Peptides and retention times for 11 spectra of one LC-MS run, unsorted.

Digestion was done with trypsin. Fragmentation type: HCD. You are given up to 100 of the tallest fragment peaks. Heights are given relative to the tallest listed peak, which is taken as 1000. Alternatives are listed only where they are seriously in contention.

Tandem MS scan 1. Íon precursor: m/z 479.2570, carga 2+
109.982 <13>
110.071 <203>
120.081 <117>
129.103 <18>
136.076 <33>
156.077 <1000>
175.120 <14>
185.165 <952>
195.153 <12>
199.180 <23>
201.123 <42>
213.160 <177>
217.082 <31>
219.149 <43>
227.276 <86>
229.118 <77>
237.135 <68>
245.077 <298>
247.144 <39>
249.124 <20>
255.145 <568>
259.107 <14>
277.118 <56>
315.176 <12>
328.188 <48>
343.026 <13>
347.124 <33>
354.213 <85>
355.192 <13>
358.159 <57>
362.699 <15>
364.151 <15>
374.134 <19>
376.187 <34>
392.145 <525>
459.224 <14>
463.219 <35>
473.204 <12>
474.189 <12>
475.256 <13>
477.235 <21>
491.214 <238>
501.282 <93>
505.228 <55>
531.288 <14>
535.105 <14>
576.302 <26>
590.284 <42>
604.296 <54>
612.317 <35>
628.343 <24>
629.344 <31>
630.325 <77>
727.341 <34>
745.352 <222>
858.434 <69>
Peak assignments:
* 156.08 = y1+ +H
* 255.15 = y2+ +V
* 354.21 = y3+ +V
* 501.28 = y4+ +F
* 630.33 = y5+ +E
* 745.35 = y6+ +D
* 858.43 = y7+ +L
* 213.16 = b2+ +VL
* 328.19 = b3+ +D
* 604.30 = b5+ +EF
* 237.14 = y2-H2O+
* 612.32 = y5-H2O+
* 727.34 = y6-H2O+
* 185.17 = a2+
* 576.30 = a5+
* 201.12 = internal LD-CO
* 217.08 = internal DE-CO
* 219.15 = internal FV-CO
* 229.12 = internal LD
* 245.08 = internal DE
* 247.14 = internal FV
* 249.12 = internal EF-CO
* 259.11 = internal EF-H2O
* 277.12 = internal EF
* 358.16 = internal LDE
* 374.13 = internal DEF-H2O
* 376.19 = internal EFV
* 392.15 = internal DEF
* 475.26 = internal EFVV
* 491.21 = internal DEFV
* 505.23 = internal LDEF
* 110.07 = immonium H
* 120.08 = immonium F
Suggested sequence: VLDEFVVH - 0.99
Elution time: 37.7 minutes

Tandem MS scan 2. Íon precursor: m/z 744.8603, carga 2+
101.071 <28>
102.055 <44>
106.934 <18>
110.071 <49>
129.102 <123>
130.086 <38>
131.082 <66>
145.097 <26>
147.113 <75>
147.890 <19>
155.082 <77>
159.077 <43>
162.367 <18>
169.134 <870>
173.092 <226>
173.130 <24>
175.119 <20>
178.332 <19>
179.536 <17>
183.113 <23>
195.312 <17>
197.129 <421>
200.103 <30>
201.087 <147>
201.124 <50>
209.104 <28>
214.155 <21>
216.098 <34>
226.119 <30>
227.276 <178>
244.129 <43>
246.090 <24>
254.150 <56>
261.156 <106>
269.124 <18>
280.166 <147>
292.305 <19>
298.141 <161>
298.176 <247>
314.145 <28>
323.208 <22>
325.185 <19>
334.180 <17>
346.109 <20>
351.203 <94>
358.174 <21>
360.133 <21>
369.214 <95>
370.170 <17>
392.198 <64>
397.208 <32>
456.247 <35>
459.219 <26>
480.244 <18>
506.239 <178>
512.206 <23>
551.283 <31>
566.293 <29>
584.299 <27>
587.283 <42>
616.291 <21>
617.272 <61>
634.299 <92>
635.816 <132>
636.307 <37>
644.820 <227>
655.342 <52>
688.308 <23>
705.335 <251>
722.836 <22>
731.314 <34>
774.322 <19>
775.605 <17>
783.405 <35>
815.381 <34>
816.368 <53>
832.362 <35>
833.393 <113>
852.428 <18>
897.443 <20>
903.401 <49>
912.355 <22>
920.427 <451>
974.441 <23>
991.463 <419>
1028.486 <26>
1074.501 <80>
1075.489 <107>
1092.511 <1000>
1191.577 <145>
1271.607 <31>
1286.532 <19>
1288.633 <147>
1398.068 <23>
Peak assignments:
* 147.11 = y1+ +K
* 261.16 = y2+ +N
* 392.20 = y3+ +M
* 506.24 = y4+ +N
* 634.30 = y5+ +Q
* 705.34 = y6+ +A
* 833.39 = y7+ +Q
* 920.43 = y8+ +S
* 991.46 = y9+ +A
* 1092.51 = y10+ +T
* 1191.58 = y11+ +V
* 1288.63 = y12+ +P
* 644.82 = y12++
* 201.09 = b2+ +AE
* 298.14 = b3+ +P
* 397.21 = b4+ +V
* 129.10 = y1-H2O+
* 130.09 = y1-NH3+
* 244.13 = y2-NH3+
* 617.27 = y5-NH3+
* 688.31 = y6-NH3+
* 816.37 = y7-NH3+
* 903.40 = y8-NH3+
* 974.44 = y9-NH3+
* 1074.50 = y10-H2O+
* 1075.49 = y10-NH3+
* 587.28 = y11-H2O++
* 1271.61 = y12-NH3+
* 635.82 = y12-H2O++
* 636.31 = y12-NH3++
* 480.24 = b5-H2O+
* 551.28 = b6-H2O+
* 173.09 = a2+
* 369.21 = a4+
* 131.08 = internal AS-CO
* 159.08 = internal AS
* 169.13 = internal PV-CO
* 173.13 = internal VT-CO
* 183.11 = internal VT-H2O
* 197.13 = internal PV
* 200.10 = internal QA
* 201.12 = internal VT
* 216.10 = internal SQ
* 246.09 = internal NM
* 280.17 = internal PVT-H2O
* 298.18 = internal PVT
* 314.15 = internal AQN
* 358.17 = internal ASQA
* 360.13 = internal NMN
* 456.25 = internal PVTAS
* 101.07 = immonium Q
* 102.06 = immonium E
Suggested sequence: AEPVTASQAQNMNK - 0.99
Elution time: 10.9 minutes

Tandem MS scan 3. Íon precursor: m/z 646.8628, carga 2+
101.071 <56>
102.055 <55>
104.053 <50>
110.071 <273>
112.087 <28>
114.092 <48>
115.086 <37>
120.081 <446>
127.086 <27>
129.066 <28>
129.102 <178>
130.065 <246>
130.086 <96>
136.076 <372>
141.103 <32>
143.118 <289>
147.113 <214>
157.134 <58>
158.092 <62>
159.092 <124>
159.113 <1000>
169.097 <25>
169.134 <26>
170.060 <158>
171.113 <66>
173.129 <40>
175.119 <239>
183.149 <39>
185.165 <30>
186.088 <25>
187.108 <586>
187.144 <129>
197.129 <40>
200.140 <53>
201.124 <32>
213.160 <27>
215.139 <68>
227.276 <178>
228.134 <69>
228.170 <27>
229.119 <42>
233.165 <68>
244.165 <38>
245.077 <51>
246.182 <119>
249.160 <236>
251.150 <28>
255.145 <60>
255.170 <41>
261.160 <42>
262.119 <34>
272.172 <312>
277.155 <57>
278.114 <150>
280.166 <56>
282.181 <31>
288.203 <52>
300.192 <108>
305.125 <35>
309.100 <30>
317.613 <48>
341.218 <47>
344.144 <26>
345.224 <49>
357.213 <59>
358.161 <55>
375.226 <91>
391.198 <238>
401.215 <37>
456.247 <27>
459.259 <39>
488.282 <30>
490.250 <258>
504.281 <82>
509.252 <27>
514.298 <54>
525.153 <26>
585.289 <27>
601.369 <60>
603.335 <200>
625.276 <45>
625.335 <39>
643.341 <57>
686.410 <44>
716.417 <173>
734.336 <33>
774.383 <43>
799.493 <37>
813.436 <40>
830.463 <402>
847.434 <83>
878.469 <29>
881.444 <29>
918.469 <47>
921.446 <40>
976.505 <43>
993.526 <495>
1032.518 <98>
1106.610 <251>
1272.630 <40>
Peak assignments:
* 147.11 = y1+ +K
* 246.18 = y2+ +V
* 375.23 = y3+ +E
* 490.25 = y4+ +D
* 603.34 = y5+ +I
* 716.42 = y6+ +L
* 830.46 = y7+ +N
* 993.53 = y8+ +Y
* 1106.61 = y9+ +I
* 187.11 = b2+ +SV
* 300.19 = b3+ +I
* 129.10 = y1-H2O+
* 130.09 = y1-NH3+
* 228.17 = y2-H2O+
* 357.21 = y3-H2O+
* 813.44 = y7-NH3+
* 976.51 = y8-NH3+
* 169.10 = b2-H2O+
* 282.18 = b3-H2O+
* 159.11 = a2+
* 185.17 = internal VI-CO
* 200.14 = internal NL-CO
* 201.12 = internal ID-CO
* 213.16 = internal VI
* 228.13 = internal NL
* 229.12 = internal ID
* 245.08 = internal DE
* 249.16 = internal IY-CO
* 277.16 = internal IY
* 278.11 = internal YN
* 341.22 = internal NLI
* 344.14 = internal DEV
* 358.16 = internal IDE
* 391.20 = internal IYN
* 456.25 = internal NLID
* 504.28 = internal IYNL
* 102.06 = immonium E
* 136.08 = immonium Y
Suggested sequence: SVIYNLIDEVK - 0.99
Elution time: 57.0 minutes

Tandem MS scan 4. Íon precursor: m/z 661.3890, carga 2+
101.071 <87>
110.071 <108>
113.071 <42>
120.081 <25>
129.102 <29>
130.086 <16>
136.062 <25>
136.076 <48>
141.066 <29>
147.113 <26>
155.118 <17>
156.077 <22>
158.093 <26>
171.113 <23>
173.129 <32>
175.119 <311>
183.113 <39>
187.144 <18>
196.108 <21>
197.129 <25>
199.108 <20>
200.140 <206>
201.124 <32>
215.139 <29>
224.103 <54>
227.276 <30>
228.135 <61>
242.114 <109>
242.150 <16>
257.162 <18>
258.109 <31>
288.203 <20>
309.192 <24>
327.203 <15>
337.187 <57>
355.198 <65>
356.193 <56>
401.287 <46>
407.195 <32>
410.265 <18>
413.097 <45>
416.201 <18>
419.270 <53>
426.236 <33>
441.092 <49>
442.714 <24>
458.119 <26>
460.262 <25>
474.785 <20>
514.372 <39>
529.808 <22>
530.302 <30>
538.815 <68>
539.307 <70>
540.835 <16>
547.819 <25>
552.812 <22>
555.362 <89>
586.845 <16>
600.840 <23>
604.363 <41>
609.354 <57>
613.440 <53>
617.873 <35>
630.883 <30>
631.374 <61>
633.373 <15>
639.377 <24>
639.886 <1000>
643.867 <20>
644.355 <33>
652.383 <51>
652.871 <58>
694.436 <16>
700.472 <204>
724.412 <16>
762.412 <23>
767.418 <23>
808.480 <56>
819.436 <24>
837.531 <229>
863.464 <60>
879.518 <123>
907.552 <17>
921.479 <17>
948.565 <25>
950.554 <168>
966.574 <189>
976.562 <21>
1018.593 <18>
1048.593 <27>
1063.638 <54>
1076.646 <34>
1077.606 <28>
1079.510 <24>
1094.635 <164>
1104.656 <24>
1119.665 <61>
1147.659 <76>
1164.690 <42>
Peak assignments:
* 175.12 = y1+ +R
* 288.20 = y2+ +I
* 401.29 = y3+ +L
* 514.37 = y4+ +I
* 613.44 = y5+ +V
* 700.47 = y6+ +S
* 837.53 = y7+ +H
* 419.27 = y7++
* 966.57 = y8+ +E
* 1094.64 = y9+ +Q
* 547.82 = y9++
* 604.36 = y10++ +L
* 228.14 = b2+ +NL
* 356.19 = b3+ +Q
* 921.48 = b8+
* 1147.66 = b10+ +LI
* 158.09 = y1-NH3+
* 410.27 = y7-H2O++
* 948.57 = y8-H2O+
* 474.79 = y8-H2O++
* 1077.61 = y9-NH3+
* 538.82 = y9-H2O++
* 539.31 = y9-NH3++
* 200.14 = a2+
* 652.38 = prec-H2O++
* 652.87 = prec-NH3++
* 101.07 = immonium Q
* 110.07 = immonium H
Suggested sequence: NLQEHSVILIR - 0.90
Elution time: 29.5 minutes

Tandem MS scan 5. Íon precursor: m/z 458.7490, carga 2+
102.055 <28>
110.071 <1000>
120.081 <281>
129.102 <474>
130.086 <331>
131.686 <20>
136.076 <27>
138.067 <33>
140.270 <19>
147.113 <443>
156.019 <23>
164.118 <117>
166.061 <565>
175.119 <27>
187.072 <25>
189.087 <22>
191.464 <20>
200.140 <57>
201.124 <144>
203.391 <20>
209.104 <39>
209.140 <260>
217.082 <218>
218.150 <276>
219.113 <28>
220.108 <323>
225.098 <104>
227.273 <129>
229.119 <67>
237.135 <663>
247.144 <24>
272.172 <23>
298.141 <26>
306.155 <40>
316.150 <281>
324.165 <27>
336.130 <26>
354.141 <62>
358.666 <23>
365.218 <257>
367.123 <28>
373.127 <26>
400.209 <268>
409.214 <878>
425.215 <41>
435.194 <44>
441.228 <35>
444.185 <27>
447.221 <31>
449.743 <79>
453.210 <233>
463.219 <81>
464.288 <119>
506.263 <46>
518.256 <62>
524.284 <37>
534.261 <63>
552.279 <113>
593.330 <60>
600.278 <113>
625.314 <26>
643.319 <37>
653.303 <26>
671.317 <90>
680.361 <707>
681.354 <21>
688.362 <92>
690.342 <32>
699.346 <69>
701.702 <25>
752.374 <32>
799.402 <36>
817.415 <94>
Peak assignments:
* 147.11 = y1+ +K
* 218.15 = y2+ +A
* 365.22 = y3+ +F
* 464.29 = y4+ +V
* 593.33 = y5+ +E
* 680.36 = y6+ +S
* 817.42 = y7+ +H
* 409.21 = y7++
* 237.14 = b2+ +VH
* 324.17 = b3+ +S
* 453.21 = b4+ +E
* 552.28 = b5+ +V
* 699.35 = b6+ +F
* 129.10 = y1-H2O+
* 130.09 = y1-NH3+
* 200.14 = y2-H2O+
* 201.12 = y2-NH3+
* 400.21 = y7-H2O++
* 306.16 = b3-H2O+
* 435.19 = b4-H2O+
* 752.37 = b7-H2O+
* 209.14 = a2+
* 425.22 = a4+
* 524.28 = a5+
* 449.74 = prec-H2O++
* 189.09 = internal SE-CO
* 217.08 = internal SE
* 219.11 = internal FA
* 225.10 = internal HS
* 229.12 = internal EV
* 247.14 = internal VF
* 298.14 = internal SEV-H2O
* 316.15 = internal SEV
* 336.13 = internal HSE-H2O
* 354.14 = internal HSE
* 447.22 = internal EVFA
* 463.22 = internal SEVF
* 102.06 = immonium E
* 110.07 = immonium H
* 120.08 = immonium F
Suggested sequence: VHSEVFAK - 0.99
Elution time: 8.1 minutes

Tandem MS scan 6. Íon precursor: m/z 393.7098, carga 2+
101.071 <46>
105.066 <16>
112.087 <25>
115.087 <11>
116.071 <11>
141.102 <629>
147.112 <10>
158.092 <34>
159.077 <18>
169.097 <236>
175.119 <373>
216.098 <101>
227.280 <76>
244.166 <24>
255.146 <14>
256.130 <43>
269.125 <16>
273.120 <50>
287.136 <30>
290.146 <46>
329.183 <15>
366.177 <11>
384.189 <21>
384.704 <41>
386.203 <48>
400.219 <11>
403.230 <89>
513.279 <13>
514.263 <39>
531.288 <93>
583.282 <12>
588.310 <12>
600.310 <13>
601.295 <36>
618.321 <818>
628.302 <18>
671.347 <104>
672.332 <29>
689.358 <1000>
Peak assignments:
* 175.12 = y1+ +R
* 290.15 = y2+ +D
* 403.23 = y3+ +I
* 531.29 = y4+ +Q
* 618.32 = y5+ +S
* 689.36 = y6+ +A
* 169.10 = b2+ +PA
* 256.13 = b3+ +S
* 384.19 = b4+ +Q
* 158.09 = y1-NH3+
* 273.12 = y2-NH3+
* 386.20 = y3-NH3+
* 513.28 = y4-H2O+
* 514.26 = y4-NH3+
* 600.31 = y5-H2O+
* 601.30 = y5-NH3+
* 671.35 = y6-H2O+
* 672.33 = y6-NH3+
* 366.18 = b4-H2O+
* 141.10 = a2+
* 384.70 = prec-H2O++
* 159.08 = internal AS
* 216.10 = internal SQ
* 269.13 = internal ASQ-H2O
* 287.14 = internal ASQ
* 329.18 = internal SQI
* 400.22 = internal ASQI
* 101.07 = immonium Q
* 112.09 = immonium R-NH3
Suggested sequence: PASQIDR - 0.99
Elution time: 48.1 minutes

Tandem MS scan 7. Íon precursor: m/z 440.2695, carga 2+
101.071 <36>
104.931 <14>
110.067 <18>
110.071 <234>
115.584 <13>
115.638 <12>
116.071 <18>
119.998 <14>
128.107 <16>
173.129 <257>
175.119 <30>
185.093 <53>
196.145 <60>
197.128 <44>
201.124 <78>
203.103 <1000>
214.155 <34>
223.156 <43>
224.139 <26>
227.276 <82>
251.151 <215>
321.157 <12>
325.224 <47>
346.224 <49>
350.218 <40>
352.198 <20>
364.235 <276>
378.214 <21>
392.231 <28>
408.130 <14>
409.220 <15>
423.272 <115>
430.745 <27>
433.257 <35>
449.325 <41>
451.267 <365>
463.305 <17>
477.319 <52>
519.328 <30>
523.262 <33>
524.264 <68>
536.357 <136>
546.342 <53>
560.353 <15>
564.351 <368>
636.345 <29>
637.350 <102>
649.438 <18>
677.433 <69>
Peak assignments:
* 203.10 = y2+ +PS
* 201.12 = b2+ +TV
* 451.27 = b4+ +LH
* 564.35 = b5+ +L
* 677.43 = b6+ +I
* 185.09 = y2-H2O+
* 433.26 = b4-H2O+
* 546.34 = b5-H2O+
* 173.13 = a2+
* 423.27 = a4+
* 536.36 = a5+
* 649.44 = a6+
* 223.16 = internal LH-CO
* 251.15 = internal LH
* 350.22 = internal VLH
* 364.24 = internal LHL
* 463.31 = internal VLHL
* 477.32 = internal LHLI
* 110.07 = immonium H
Suggested sequence: TVLHLIPS - 0.90
Elution time: 37.5 minutes

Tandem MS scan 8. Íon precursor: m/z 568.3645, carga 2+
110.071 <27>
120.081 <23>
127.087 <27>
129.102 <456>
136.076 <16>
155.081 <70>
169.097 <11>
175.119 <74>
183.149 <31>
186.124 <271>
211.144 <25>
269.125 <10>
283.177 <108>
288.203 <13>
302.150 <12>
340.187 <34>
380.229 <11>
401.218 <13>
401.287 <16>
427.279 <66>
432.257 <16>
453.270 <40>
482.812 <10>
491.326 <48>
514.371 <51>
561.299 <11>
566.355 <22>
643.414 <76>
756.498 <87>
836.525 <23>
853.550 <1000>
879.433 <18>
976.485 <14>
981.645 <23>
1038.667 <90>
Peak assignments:
* 175.12 = y1+ +R
* 288.20 = y2+ +L
* 401.29 = y3+ +L
* 514.37 = y4+ +L
* 643.41 = y5+ +E
* 756.50 = y6+ +L
* 853.55 = y7+ +P
* 427.28 = y7++
* 981.65 = y8+ +K
* 491.33 = y8++
* 1038.67 = y9+ +G
* 155.08 = b2+ +PG
* 283.18 = b3+ +K
* 380.23 = b4+ +P
* 836.53 = y7-NH3+
* 482.81 = y8-NH3++
* 127.09 = a2+
* 183.15 = internal PL-CO
* 186.12 = internal GK
* 211.14 = internal PL
* 340.19 = internal PLE
* 453.27 = internal PLEL
* 566.36 = internal PLELL
Suggested sequence: PGKPLELLLR - 0.99
Elution time: 58.8 minutes

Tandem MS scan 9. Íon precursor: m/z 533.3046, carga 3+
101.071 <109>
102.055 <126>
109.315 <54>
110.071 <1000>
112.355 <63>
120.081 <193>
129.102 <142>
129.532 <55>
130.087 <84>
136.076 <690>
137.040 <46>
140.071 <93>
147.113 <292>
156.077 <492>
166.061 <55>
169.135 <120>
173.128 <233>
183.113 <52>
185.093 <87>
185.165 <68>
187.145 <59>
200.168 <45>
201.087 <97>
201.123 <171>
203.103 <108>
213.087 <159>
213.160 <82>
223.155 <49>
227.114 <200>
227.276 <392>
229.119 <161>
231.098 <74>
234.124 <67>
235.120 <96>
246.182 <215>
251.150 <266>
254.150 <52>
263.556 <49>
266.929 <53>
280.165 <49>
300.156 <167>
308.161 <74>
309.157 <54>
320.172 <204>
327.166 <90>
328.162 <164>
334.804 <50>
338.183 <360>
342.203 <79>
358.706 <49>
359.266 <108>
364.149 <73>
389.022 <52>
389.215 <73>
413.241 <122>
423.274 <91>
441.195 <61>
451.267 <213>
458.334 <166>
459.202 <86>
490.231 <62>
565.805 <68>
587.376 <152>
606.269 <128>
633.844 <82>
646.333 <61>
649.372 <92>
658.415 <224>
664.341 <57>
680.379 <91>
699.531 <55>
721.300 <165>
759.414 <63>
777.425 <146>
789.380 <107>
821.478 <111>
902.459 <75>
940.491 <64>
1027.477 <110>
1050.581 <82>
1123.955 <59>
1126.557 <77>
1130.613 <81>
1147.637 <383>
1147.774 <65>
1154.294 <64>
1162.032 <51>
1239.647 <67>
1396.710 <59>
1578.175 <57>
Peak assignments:
* 147.11 = y1+ +K
* 246.18 = y2+ +V
* 359.27 = y3+ +L
* 458.33 = y4+ +V
* 587.38 = y5+ +E
* 658.42 = y6+ +A
* 821.48 = y7+ +Y
* 1050.58 = y9+ +TQ
* 1147.64 = y10+ +P
* 201.12 = b2+ +LS
* 451.27 = b4+ +LH
* 649.37 = b6+ +PT
* 777.43 = b7+ +Q
* 389.22 = b7++
* 940.49 = b8+ +Y
* 1239.65 = b11+ +AEV
* 129.10 = y1-H2O+
* 130.09 = y1-NH3+
* 1130.61 = y10-NH3+
* 565.81 = y10-NH3++
* 633.84 = y11-H2O++
* 183.11 = b2-H2O+
* 759.41 = b7-H2O+
* 173.13 = a2+
* 423.27 = a4+
* 185.17 = internal VL-CO
* 201.09 = internal AE
* 213.16 = internal VL
* 223.16 = internal LH-CO
* 229.12 = internal EV
* 235.12 = internal HP
* 251.15 = internal LH
* 300.16 = internal AEV
* 309.16 = internal PTQ-H2O
* 320.17 = internal SLH-H2O
* 327.17 = internal PTQ
* 338.18 = internal SLH
* 342.20 = internal EVL
* 364.15 = internal YAE
* 413.24 = internal AEVL
* 490.23 = internal PTQY
* 101.07 = immonium Q
* 102.06 = immonium E
* 110.07 = immonium H
* 136.08 = immonium Y
Suggested sequence: LSLHPTQYAEVLVK - 0.95
Elution time: 42.9 minutes

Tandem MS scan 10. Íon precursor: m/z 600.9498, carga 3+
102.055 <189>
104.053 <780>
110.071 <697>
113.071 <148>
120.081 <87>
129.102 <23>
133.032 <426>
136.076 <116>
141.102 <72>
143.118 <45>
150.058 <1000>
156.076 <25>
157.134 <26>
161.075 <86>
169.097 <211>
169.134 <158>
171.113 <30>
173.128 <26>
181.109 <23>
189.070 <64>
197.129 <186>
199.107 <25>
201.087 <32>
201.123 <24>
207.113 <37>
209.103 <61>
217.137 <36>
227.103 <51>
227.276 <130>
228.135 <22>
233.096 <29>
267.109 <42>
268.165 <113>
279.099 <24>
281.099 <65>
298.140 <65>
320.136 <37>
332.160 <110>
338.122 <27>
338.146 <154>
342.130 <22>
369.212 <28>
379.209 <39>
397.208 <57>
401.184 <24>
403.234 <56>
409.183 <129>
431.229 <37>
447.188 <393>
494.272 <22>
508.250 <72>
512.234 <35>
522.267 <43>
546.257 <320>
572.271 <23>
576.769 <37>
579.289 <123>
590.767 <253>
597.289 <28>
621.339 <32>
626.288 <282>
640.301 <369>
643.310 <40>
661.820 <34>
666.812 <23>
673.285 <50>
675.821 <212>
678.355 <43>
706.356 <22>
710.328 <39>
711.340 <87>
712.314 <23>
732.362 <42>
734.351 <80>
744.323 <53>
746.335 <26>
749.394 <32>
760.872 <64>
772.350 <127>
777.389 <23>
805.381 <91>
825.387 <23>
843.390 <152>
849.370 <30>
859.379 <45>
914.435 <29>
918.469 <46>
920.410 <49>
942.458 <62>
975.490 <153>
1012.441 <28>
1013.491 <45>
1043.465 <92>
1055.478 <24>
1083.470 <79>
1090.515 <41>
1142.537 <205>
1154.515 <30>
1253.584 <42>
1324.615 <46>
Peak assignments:
* 150.06 = y1+ +M
* 281.10 = y2+ +M
* 338.12 = y3+ +G
* 859.38 = y8+
* 197.13 = b2+ +VP
* 268.17 = b3+ +A
* 431.23 = b4+ +Y
* 546.26 = b5+ +D
* 643.31 = b6+ +P
* 772.35 = b7+ +E
* 843.39 = b8+ +A
* 942.46 = b9+ +V
* 1013.49 = b10+ +A
* 1142.54 = b11+ +E
* 640.30 = b12++ +H
* 675.82 = b13++ +A
* 732.36 = b14++ +I
* 760.87 = b15++ +G
* 666.81 = b13-H2O++
* 169.13 = a2+
* 403.23 = a4+
* 141.10 = internal PA-CO
* 143.12 = internal AV-CO
* 161.08 = internal GM-CO
* 169.10 = internal PA
* 171.11 = internal AV
* 181.11 = internal HA-CO
* 189.07 = internal GM
* 199.11 = internal PE-CO
* 201.09 = internal EA
* 209.10 = internal HA
* 227.10 = internal PE
* 267.11 = internal EH
* 279.10 = internal YD
* 298.14 = internal PEA
* 320.14 = internal AEH-H2O
* 332.16 = internal PAY
* 338.15 = internal AEH
* 342.13 = internal DPE
* 379.21 = internal HAIG
* 397.21 = internal PEAV
* 409.18 = internal AEHA
* 447.19 = internal PAYD
* 597.29 = internal PEAVAE
* 673.29 = internal PAYDPE
* 102.06 = immonium E
* 104.05 = immonium M
* 110.07 = immonium H
* 136.08 = immonium Y
Suggested sequence: VPAYDPEAVAEHAIGMM - 0.95
Elution time: 71.5 minutes

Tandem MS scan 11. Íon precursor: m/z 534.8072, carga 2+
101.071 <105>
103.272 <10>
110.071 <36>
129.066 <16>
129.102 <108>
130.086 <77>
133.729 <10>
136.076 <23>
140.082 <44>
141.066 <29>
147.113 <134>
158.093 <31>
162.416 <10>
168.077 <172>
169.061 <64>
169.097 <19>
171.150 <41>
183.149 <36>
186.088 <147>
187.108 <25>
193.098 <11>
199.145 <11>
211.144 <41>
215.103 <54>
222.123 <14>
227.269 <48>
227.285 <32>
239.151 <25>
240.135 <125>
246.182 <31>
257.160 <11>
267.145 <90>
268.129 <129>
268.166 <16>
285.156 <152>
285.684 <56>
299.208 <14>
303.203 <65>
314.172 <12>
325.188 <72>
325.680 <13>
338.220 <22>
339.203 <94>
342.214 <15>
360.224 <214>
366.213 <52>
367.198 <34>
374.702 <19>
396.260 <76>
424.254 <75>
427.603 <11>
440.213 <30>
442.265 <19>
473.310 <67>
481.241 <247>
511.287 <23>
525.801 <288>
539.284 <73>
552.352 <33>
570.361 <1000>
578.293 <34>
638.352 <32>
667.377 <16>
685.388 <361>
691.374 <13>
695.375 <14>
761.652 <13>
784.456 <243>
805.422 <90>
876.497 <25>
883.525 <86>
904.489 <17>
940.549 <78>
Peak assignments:
* 147.11 = y1+ +K
* 246.18 = y2+ +V
* 303.20 = y3+ +G
* 360.22 = y4+ +G
* 473.31 = y5+ +L
* 570.36 = y6+ +P
* 285.68 = y6++
* 685.39 = y7+ +D
* 784.46 = y8+ +V
* 883.53 = y9+ +V
* 442.27 = y9++
* 940.55 = y10+ +G
* 186.09 = b2+ +QG
* 285.16 = b3+ +V
* 129.10 = y1-H2O+
* 130.09 = y1-NH3+
* 342.21 = y4-H2O+
* 667.38 = y7-H2O+
* 168.08 = b2-H2O+
* 169.06 = b2-NH3+
* 267.15 = b3-H2O+
* 268.13 = b3-NH3+
* 366.21 = b4-H2O+
* 367.20 = b4-NH3+
* 481.24 = b5-H2O+
* 578.29 = b6-H2O+
* 691.37 = b7-H2O+
* 805.42 = b9-H2O+
* 904.49 = b10-H2O+
* 101.07 = a1+
* 158.09 = a2+
* 257.16 = a3+
* 525.80 = prec-H2O++
* 171.15 = internal VV-CO
* 183.15 = internal PL-CO
* 187.11 = internal VD-CO
* 199.15 = internal VV
* 211.14 = internal PL
* 215.10 = internal VD
* 268.17 = internal PLG
* 314.17 = internal VVD
* 325.19 = internal PLGG
* 424.25 = internal PLGGV
Suggested sequence: QGVVDPLGGVK - 0.99
Elution time: 30.0 minutes